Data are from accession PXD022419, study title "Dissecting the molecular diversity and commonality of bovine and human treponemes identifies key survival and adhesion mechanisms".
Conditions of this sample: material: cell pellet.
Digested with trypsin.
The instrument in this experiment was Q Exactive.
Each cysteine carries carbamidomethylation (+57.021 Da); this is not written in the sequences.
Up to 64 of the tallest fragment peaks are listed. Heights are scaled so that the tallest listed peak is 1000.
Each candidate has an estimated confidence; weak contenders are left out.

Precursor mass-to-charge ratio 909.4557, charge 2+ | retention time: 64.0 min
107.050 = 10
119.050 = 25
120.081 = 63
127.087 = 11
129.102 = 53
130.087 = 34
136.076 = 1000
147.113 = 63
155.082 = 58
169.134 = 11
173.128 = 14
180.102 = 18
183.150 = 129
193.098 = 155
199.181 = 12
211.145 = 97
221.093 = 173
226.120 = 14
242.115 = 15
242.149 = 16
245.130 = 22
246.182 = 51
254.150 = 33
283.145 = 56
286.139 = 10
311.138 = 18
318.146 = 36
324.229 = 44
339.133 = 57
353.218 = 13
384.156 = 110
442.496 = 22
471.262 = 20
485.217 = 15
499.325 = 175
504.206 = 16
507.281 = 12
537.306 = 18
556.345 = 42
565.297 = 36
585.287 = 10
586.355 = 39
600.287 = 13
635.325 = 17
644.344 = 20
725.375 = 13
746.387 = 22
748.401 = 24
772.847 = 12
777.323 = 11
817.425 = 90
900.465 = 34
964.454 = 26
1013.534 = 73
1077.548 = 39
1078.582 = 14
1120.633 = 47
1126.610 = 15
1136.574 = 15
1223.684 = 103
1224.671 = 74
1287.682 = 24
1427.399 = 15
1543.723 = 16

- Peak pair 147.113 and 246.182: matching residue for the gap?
  The residue mass of valine (V) is 99.068, which matches the gap of 99.069.

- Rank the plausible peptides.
  1. GYYFPIIM(+15.99)ACSPGVVK (high)

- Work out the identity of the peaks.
  147.113 = y1 | 246.182 = y2 | 499.325 = y5 | 586.355 = y6 | 746.387 = y7 | 817.425 = y8 | 964.454 = y9 | 1077.548 = y10 | 1287.682 = y12 | 644.344 = y12^2 | 221.093 = b2 | 384.156 = b3 | 129.102 = y1-18 | 130.087 = y1-17 | 900.465 = y9-64 | 1223.684 = y12-64 | 193.098 = a2 | 127.087 = internal PG-28 | 155.082 = internal PG | 183.150 = internal PI-28 | 211.145 = internal PI | 242.115 = internal SPG | 245.130 = internal FP | 254.150 = internal PGV | 283.145 = internal YF-28 | 311.138 = internal YF | 324.229 = internal PII | 353.218 = internal PGVV | 471.262 = internal PIIM(+15.99) | 120.081 = immonium F | 136.076 = immonium Y

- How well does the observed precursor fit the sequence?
  Computed m/z 909.4519, giving +4.2 ppm error.

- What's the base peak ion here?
  The peak at m/z 136.076 is immonium Y: the immonium ion of tyrosine.

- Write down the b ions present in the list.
  b2 and b3.

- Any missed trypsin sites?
  Missed cleavages: none.